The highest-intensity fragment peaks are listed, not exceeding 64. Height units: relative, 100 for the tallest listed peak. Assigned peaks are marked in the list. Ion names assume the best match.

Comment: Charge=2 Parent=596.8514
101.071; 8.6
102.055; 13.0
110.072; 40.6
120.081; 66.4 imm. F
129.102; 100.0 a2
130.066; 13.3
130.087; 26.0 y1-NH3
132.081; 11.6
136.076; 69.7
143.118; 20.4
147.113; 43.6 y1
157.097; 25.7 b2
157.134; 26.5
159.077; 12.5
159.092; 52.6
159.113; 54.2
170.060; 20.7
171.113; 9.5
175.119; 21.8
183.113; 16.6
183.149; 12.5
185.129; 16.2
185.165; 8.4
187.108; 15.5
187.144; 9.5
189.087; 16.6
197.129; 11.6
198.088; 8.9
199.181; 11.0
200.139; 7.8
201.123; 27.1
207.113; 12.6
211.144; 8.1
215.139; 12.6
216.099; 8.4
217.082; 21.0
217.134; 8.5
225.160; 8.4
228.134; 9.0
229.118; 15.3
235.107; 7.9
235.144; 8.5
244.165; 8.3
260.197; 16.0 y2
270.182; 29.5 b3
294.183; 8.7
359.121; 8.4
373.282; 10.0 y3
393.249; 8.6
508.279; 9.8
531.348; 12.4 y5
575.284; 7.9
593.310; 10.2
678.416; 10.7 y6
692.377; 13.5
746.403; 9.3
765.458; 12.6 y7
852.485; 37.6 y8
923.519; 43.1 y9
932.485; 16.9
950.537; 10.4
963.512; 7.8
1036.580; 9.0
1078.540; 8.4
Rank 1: GVIASSFGTLLK
Conf.: almost certain, 99%
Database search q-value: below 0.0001 | Species: Drosophila melanogaster | Measured neutral mass: 1191.688 Da

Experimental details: The sample originates from Drosophila melanogaster. For digestion, trypsin was used. Acquired on Q Exactive with HCD.